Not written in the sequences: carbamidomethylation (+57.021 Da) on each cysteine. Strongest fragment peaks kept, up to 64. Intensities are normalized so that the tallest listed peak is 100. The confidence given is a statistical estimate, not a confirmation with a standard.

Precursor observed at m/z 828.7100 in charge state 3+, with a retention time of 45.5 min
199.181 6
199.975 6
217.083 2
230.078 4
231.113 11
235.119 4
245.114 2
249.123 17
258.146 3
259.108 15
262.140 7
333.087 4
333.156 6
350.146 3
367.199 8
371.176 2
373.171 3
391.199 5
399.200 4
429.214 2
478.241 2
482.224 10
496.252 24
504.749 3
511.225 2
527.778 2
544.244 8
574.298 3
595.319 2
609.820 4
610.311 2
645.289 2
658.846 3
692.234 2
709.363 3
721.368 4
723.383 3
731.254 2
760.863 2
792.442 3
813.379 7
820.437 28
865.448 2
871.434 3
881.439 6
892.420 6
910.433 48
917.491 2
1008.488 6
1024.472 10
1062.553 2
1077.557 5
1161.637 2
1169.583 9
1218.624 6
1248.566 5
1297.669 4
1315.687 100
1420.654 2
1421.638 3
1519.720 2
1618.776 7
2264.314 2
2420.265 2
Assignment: EFGCDTGVVVTASHNPPAYN[+0.9840]GYK - high
Modified residues: deamidation on N20; Error: +0.7 ppm; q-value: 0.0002; Source protein: Phospho-sugar mutase (pgcA, A0A0B7H150); Precursor neutral mass: 2483.108 Da; Stretches of unproven order: E1-V8, T11-A12, S13-H14, P17-A18, G21-K23
Peak labels:
ion	m/z
a(2)	249.123
int(TGV)	258.146
b(2)-H2O	259.108
int(GCD)	333.087
y(3)	367.199
int(DTGV)	373.171
int(PPAY)	429.214
y(4)	482.224
int(PPAYN[+0.9840])	544.244
y(5)	645.289
b(6)-H2O	692.234
y(7)	813.379
y(8)	910.433
y(9)	1024.472
y(11)	1248.566
y(13)	1420.654
y(14)	1519.720
y(15)	1618.776

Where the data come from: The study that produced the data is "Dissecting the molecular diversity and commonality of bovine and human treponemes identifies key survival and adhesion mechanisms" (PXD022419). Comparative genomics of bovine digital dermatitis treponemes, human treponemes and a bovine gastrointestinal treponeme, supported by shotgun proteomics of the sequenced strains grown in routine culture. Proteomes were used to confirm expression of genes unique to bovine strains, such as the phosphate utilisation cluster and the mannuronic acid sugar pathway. The sample: organism: Treponema phagedenis; material: cell pellet. The digestion used trypsin. Acquired on Q Exactive.